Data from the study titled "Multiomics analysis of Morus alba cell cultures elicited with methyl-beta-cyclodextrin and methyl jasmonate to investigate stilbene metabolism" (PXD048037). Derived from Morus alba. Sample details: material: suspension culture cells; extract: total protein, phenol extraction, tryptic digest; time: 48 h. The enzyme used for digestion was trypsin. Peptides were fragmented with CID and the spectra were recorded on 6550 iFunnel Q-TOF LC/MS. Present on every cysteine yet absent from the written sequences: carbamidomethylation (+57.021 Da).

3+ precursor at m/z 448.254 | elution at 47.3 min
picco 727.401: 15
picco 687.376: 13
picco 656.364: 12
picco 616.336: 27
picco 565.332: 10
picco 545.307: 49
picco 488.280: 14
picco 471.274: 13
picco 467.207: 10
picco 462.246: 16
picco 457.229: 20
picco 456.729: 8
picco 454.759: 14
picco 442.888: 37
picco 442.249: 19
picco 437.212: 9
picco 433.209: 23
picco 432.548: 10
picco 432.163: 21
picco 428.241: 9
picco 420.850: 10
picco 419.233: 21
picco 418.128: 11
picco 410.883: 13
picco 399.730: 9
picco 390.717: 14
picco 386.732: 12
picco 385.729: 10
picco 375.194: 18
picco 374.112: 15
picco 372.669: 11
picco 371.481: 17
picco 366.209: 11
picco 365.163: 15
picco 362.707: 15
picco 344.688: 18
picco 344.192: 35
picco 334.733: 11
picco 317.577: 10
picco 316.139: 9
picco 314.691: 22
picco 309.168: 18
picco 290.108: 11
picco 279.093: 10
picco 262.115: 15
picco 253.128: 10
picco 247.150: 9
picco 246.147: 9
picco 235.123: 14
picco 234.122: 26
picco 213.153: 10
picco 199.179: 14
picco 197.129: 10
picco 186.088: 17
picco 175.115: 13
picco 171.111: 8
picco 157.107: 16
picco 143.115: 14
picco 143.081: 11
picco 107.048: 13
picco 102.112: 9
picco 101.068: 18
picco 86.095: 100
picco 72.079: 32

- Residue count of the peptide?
  13 residues in total.

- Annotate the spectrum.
  y3+ 375.194; y4+ 488.280; y5+ 545.307; y6+ 616.336; y7+ 687.376; y7++ 344.192; b2+ 171.111; b4+ 442.249; b6+ 656.364; b7+ 727.401; b8++ 399.730; b9++ 428.241; y1-H2O+ 157.107; b8-H2O++ 390.717; b9-H2O++ 419.233; a2+ 143.115; immonium L/I 86.095

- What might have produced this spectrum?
  GLRDTIAAGIEAR - confident, 99%

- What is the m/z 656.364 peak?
  At m/z 656.364: b6+, corresponding to the first 6 residues (GLRDTI), charge 1+.

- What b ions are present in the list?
  b2, b4, b6, b7, b8 and b9.

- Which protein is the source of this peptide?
  alanine transaminase (L484_017993, W9RA79, Morus notabilis), residues 175 to 187.

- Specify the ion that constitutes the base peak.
  That peak, m/z 86.095, is immonium L/I: the immonium ion of leucine or isoleucine.